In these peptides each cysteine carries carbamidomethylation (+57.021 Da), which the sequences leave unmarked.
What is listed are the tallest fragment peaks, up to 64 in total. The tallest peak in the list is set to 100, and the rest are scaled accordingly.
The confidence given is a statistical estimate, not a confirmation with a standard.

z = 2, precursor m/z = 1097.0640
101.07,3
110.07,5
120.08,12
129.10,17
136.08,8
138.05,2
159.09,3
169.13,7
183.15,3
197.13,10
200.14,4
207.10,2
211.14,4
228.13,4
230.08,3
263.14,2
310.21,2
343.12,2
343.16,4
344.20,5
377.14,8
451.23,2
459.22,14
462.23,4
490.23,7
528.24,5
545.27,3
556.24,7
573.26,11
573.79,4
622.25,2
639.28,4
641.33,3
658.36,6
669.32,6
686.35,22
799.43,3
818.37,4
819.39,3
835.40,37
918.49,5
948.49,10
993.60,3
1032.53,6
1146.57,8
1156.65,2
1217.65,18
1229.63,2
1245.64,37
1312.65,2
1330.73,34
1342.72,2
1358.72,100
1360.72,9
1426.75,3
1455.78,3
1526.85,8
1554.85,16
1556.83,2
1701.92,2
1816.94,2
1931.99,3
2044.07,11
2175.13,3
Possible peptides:
* MAYPRISVNNVLPVFDNLM (firm, 99%)
PTMs: none
Error: +0.6 ppm
Protein: Cathepsin D (CTSD, P07339)
Organism: Homo sapiens
Neutral mass: 2192.113 Da
Order taken from the database: M1-V8
Peak annotations: imm F = 120.08, imm Y = 136.08, int(PV-CO) = 169.13, int(LP-CO) = 183.15, int(PV) = 197.13, int(NL-CO) = 200.14, int(LP) = 211.14, int(NL) = 228.13, int(DN) = 230.08, y2 = 263.14, int(VLP) = 310.21, int(DNL) = 343.16, int(PVF) = 344.20, int(FDN) = 377.14, int(PVFD) = 459.22, int(FDNL) = 490.23, int(PVFDN) = 573.26, b10^2+ = 573.79, y5-NH3 = 622.25, y5 = 639.28, int(PVFDNL) = 686.35, y7-NH3 = 818.37, y7 = 835.40, b8 = 918.49, y8 = 948.49, b9 = 1032.53, b10 = 1146.57, a11 = 1217.65, b11 = 1245.64, a12 = 1330.73, b12 = 1358.72, b13 = 1455.78, a14 = 1526.85, b14 = 1554.85, b15 = 1701.92, b16 = 1816.94, b18 = 2044.07

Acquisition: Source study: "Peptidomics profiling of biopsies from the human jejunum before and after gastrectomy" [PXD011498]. Organism: Homo sapiens. The sample: material: jejunum biopsy tissue; extract: peptides, guanidine HCl homogenate, acetonitrile precipitation, HLB solid phase extraction, reduced and alkylated. Digestion enzyme: none used. Instrument for these spectra: Q Exactive.